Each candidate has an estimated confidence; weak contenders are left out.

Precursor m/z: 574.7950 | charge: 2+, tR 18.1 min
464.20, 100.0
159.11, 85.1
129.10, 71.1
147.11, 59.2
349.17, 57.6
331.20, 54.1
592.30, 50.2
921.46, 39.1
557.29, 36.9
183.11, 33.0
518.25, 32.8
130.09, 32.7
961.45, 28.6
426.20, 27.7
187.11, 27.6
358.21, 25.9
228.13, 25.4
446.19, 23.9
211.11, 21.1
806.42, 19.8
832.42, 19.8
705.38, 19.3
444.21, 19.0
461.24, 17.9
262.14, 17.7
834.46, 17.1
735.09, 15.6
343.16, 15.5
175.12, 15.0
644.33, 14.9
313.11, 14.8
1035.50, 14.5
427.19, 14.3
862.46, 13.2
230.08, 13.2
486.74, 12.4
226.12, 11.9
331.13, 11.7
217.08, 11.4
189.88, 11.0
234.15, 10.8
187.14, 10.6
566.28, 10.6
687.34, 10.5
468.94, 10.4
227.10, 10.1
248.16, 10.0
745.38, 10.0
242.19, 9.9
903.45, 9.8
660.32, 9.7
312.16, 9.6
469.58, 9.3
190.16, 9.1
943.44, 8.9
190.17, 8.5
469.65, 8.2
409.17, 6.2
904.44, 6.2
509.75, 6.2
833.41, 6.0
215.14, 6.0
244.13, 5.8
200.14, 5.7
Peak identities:
  129.10 y1-H2O
  130.09 y1-NH3
  147.11 y1
  187.14 internal TI-CO
  200.14 a2
  211.11 b2-NH3
  215.14 internal TI
  217.08 internal DT
  228.13 b2
  230.08 internal ND
  242.19 internal IK
  244.13 y2-H2O
  262.14 y2
  313.11 internal NDT-H2O
  331.13 internal NDT
  343.16 b3
  349.17 y3
  426.20 b4-H2O
  427.19 b4-NH3
  444.21 b4
  446.19 y4-H2O
  461.24 y8++
  464.20 y4
  509.75 y9-NH3++
  518.25 y9++
  557.29 b5
  566.28 precursor-NH3++
  592.30 y5
  705.38 y6
  806.42 y7
  903.45 y8-H2O
  904.44 y8-NH3
  921.46 y8
  1035.50 y9
Interpretation: LNDTIKN[Deamidated]SDK
Confidence in the match: near certain, 99%
Precursor error: +2.9 ppm | Cleavages seen: 9 of 9 | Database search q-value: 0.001 | Protein match: Telomere-associated protein RIF1 (RIF1, Q5UIP0) | Position in protein: 104-113 | Organism: Homo sapiens | Precursor neutral mass: 1147.575 Da | Stretches of unproven order: none

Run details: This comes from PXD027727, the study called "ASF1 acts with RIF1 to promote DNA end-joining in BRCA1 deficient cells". In terms of species, the sample is from Homo sapiens. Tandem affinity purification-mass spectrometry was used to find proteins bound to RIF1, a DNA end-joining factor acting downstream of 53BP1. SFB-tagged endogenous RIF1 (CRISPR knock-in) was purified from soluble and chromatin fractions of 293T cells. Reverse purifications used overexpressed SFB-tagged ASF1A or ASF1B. Experimental condition: strain: HEK293T; material: cells; genotype: SFB tag knock-in at endogenous RIF1 N-terminus; treatment: bait: SFB-RIF1; extract: chromatin fraction, tandem affinity purification. The digestion used trypsin. Peptides were fragmented with HCD and the spectra were recorded on Q Exactive HF.